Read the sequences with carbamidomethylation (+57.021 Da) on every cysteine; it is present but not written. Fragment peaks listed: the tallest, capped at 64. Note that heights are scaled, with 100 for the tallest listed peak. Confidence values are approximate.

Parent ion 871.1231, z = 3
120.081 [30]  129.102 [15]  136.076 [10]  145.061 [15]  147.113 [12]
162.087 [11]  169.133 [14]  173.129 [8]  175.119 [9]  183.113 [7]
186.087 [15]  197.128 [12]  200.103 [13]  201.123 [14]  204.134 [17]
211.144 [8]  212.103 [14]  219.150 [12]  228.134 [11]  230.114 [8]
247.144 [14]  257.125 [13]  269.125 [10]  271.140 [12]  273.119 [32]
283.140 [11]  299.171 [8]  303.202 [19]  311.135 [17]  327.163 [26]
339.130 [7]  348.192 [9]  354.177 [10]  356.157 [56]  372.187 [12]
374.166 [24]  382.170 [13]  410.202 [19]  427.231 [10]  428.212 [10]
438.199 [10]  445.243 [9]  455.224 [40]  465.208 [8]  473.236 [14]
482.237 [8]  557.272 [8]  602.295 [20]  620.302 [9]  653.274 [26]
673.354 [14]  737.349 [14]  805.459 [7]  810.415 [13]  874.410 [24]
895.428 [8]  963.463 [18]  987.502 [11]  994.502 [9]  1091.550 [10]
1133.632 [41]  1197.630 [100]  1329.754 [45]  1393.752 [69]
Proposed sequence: SGQTVFVQGAAATPVPLLHAM[Oxidation]TDVGK (prob. 99%)
PTMs: oxidation on M21 | Molecular formula: C115H187N31O36S | Explained intensity: 74% | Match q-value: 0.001 | Source protein: 4-hydroxybutyrate coenzyme A transferase (LOC118270393, A0A9R0EYQ1) | Order not shown by the fragments: S1-G2, V7-T13, P14-V15, P16-L17, A20-D23
Fragment matches: {"147.113": "y1", "204.134": "y2", "303.202": "y3", "737.349": "y7", "874.410": "y8", "987.502": "y9", "1197.630": "y11", "1393.752": "y13", "145.061": "b2", "273.119": "b3", "374.166": "b4", "473.236": "b5", "620.302": "b6", "129.102": "y1-H2O", "673.354": "y7-CH4SO", "810.415": "y8-CH4SO", "1133.632": "y11-CH4SO", "1329.754": "y13-CH4SO", "356.157": "b4-H2O", "455.224": "b5-H2O", "602.295": "b6-H2O", "445.243": "a5", "169.133": "int(PV-CO)", "173.129": "int(TV-CO)", "183.113": "int(TV-H2O)", "186.087": "int(GQ)", "197.128": "int(PV)", "200.103": "int(GAA)", "201.123": "int(TV)", "211.144": "int(PL)", "212.103": "int(QT-H2O)", "219.150": "int(VF-CO)", "228.134": "int(VQ)", "230.114": "int(QT)", "247.144": "int(VF)", "257.125": "int(QGA)", "271.140": "int(GAAA)", "348.192": "int(TVF)", "120.081": "imm F"}

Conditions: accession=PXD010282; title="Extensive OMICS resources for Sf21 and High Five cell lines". Species listed for the study: Spodoptera frugiperda and Trichoplusia ni. Sample details: strain: Sf21; material: cells; extract: tryptic peptides, high pH reversed-phase prefractionated; method: MaxQuant Andromeda peak list, HCD FTMS. Protein cleavage by trypsin. The software merged each recognised isotope cluster into one peak at charge 1.